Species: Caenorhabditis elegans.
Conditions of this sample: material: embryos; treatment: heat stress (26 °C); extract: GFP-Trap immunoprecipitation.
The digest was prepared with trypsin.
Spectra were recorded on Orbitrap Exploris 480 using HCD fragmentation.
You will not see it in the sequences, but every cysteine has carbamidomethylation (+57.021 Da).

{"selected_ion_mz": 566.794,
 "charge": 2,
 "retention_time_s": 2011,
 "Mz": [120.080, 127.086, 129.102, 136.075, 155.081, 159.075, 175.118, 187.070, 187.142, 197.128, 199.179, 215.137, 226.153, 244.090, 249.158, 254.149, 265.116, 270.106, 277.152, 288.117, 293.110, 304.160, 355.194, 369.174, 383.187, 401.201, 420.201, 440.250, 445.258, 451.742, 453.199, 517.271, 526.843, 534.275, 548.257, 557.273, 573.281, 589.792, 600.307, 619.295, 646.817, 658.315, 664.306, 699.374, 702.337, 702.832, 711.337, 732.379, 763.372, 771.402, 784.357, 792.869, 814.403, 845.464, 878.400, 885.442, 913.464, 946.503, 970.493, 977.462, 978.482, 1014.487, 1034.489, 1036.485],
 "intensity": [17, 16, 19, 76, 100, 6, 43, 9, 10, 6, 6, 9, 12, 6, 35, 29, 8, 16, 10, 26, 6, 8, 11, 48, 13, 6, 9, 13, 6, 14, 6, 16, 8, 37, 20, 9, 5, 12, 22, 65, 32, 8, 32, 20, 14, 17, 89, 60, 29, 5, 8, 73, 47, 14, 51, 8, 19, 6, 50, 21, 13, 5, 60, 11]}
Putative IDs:
  ADTLLAQMNR - 0.99
Modifications: none
Molecular formula: C46H81N15O16S
Monoisotopic mass: 1131.5706 Da
Matched intensity: 20%
Bond coverage: 7 of 9
From protein: Nucleoporin Nup54 alpha-helical domain-containing protein (npp-1, Q9U3B9)
Organism: Caenorhabditis elegans
Measured neutral mass: 1131.573 Da
Order not fixed by the main ion series: A1-D2, M8-N9
Fragment ions: {"a2+": 159.075, "y1+": 175.118, "b2+": 187.070, "b3-H2O+": 270.106, "b3+": 288.117, "b4-H2O+": 383.187, "b4+": 401.201, "y3+": 420.201, "y4+": 548.257, "y5+": 619.295, "y6+": 732.379, "y7+": 845.464, "y8+": 946.503}